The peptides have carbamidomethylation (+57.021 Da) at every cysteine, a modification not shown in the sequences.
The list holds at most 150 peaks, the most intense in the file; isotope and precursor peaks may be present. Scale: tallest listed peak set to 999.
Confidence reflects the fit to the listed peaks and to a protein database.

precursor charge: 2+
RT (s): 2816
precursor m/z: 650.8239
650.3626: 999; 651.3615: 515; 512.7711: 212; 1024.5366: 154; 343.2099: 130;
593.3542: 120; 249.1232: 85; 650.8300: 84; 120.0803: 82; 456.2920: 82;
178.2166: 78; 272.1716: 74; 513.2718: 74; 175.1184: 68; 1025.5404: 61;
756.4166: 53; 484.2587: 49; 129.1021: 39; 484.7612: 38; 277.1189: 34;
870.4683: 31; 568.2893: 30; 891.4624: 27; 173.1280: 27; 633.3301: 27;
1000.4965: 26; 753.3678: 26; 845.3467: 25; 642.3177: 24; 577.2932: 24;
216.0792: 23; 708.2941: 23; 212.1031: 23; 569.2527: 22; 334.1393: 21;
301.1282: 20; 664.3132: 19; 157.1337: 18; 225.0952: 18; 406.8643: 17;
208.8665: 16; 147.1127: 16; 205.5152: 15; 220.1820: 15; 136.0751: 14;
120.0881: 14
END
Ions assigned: 175.1184 y1, 272.1716 y2, 343.2099 y3, 456.2920 y4, 593.3542 y5, 756.4166 y6, 870.4683 y7, 484.2587 y8²⁺, 1024.5366 y9, 512.7711 y9²⁺, 577.2932 y10²⁺, 277.1189 b2, 334.1393 b3, 708.2941 b6, 845.3467 b7, 568.2893 y10-H2O²⁺, 249.1232 a2, 642.3177 p-NH3²⁺, 650.8300 p²⁺, 212.1031 int(PN), 301.1282 int(YH), 120.0803 immonium F, 136.0751 immonium Y, 484.7612 y8²⁺ M+1, 513.2718 y9²⁺ M+1, 1025.5404 y9 M+1
First choice: FEGPNYHIAPR (0.99)
Theoretical neutral mass: 1299.6360 Da | Mass error: -2.1 ppm | Cleavages seen: 10 of 10 | Termini: one end was not made by the enzyme

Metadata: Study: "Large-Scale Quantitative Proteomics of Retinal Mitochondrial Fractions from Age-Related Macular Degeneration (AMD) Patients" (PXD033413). Species of origin: Homo sapiens. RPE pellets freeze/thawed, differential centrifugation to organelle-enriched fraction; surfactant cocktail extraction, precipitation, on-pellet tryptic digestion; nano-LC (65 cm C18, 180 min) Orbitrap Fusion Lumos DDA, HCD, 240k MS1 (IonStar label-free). Experimental condition: material: retinal pigment epithelium, organelle-enriched fraction; clinical group: early AMD (Minnesota Grading System stage 2). Digestion of the proteins employed trypsin. The mass spectrometer was Orbitrap Fusion Lumos.